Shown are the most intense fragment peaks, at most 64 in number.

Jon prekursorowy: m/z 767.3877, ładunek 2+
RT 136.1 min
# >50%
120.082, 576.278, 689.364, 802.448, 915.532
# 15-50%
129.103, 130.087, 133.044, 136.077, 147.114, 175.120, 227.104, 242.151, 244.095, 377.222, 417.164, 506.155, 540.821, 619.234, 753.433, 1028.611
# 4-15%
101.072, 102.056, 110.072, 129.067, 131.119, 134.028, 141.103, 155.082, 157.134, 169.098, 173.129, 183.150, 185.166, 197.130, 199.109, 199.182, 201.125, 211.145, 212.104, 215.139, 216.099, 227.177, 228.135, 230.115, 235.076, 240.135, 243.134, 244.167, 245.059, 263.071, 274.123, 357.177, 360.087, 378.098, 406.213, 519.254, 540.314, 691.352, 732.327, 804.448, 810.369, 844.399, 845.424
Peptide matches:
#1 C(cam)TDQ(deam)LLLLGQTDR [99%]
Mass error: +6.8 ppm
Intensity explained: 36%
Cleavages seen: 7 of 12
Source protein: WD repeat-containing protein 11 (WDR11, Q9BZH6)
Precursor neutral mass: 1532.761 Da
Fragment annotation:
- y1, 175.120
- y4, 519.254
- y5, 576.278
- y6, 689.364
- y7, 802.448
- y8, 915.532
- y9, 1028.611
- b4, 506.155
- b6, 732.327
- a1, 133.044
- Q immonium, 101.072

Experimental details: The origin of the sample is Homo sapiens. The sample: method: Q Exactive, LC-MS/MS. Peptides were produced with trypsin as the protease. The fragmentation method was HCD.